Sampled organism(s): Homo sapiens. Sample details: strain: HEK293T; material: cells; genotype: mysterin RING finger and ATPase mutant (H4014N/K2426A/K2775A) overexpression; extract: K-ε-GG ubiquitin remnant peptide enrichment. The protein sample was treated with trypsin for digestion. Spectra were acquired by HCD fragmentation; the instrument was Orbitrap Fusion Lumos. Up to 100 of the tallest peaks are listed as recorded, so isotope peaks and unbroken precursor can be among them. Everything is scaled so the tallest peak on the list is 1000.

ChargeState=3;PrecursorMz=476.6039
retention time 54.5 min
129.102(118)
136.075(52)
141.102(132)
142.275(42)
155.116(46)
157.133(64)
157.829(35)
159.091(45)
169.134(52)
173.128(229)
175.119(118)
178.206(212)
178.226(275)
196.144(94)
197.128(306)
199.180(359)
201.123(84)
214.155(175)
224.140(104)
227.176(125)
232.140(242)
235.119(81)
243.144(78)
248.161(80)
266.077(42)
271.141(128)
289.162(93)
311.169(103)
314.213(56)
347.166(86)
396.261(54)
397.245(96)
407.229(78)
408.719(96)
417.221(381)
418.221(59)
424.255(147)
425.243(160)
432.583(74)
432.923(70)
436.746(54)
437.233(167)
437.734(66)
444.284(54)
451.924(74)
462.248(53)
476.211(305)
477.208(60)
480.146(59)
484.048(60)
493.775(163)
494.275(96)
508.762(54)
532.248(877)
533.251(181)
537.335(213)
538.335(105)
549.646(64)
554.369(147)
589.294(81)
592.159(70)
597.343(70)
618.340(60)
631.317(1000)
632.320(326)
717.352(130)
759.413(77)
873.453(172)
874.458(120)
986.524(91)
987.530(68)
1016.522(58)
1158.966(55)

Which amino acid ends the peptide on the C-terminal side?
R, arginine.

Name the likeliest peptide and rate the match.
{"QLSILK(gg)VDQNR": "very high, 99%"}

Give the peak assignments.
LS-CO internal 173.128, y1 175.119, IL-CO internal 199.180, LS internal 201.123, a2 214.155, b2-H2O 224.140, IL internal 227.176, y2 289.162, b3-H2O 311.169, y3 417.221, y3+i 418.221, b4-H2O 424.255, b4-NH3 425.243, y6^2 437.233, y6^2+i 437.734, y7^2 493.775, y7^2+i 494.275, y4 532.248, y4+i 533.251, b5-H2O 537.335, b5-H2O+i 538.335, b10-H2O^2 618.340, y5 631.317, y5+i 632.320, y6 873.453, y6+i 874.458

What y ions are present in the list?
y1, y2, y3, y4, y5, y6 and y7.

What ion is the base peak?
The peak at m/z 631.317 is assigned to y5, which represents the last 5 residues (VDQNR), charge 1+.